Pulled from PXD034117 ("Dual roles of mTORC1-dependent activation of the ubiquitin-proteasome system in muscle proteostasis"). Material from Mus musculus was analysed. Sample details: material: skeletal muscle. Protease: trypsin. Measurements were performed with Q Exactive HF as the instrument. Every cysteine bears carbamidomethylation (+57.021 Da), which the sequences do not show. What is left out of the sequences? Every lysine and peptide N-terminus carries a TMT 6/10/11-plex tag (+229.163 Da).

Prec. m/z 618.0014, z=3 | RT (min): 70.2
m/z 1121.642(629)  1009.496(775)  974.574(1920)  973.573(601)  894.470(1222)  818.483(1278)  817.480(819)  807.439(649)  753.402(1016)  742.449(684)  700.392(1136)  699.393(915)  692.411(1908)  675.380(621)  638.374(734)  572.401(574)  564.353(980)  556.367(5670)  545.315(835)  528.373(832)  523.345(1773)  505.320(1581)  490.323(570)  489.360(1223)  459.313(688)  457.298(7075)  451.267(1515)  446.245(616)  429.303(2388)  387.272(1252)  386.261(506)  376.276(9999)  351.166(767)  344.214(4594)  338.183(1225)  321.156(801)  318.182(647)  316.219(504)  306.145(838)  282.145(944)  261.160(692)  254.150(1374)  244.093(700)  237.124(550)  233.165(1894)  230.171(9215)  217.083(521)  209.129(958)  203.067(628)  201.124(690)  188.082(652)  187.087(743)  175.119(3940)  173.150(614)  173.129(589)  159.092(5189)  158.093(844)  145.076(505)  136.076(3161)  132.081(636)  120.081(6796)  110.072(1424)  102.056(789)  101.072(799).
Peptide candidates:
#1 NLVWTDSDQLLYR | confident
Modifications: only the fixed ones
Formula: C81[13C]4H131N20[15N]O25
Calculated mass: 1850.9730 Da
Protein match: Large ribosomal subunit protein mL37 (Mrpl37, Q921S7)
Residues: 372-384
Peak labels: 101.072 (Q immonium); 136.076 (Y immonium); 158.093 (y1-NH3); 159.092 (W immonium); 175.119 (y1); 203.067 (internal-DS); 217.083 (internal-TD); 230.171 (cleaved tag); 244.093 (internal-DQ); 316.219 (a1); 321.156 (y2-NH3); 338.183 (y2); 344.214 (b1); 429.303 (a2); 451.267 (y3); 457.298 (b2); 528.373 (a3); 556.367 (b3); 564.353 (y4); 675.380 (y5-NH3); 692.411 (y5); 742.449 (b4); 807.439 (y6); 894.470 (y7); 1009.496 (y8)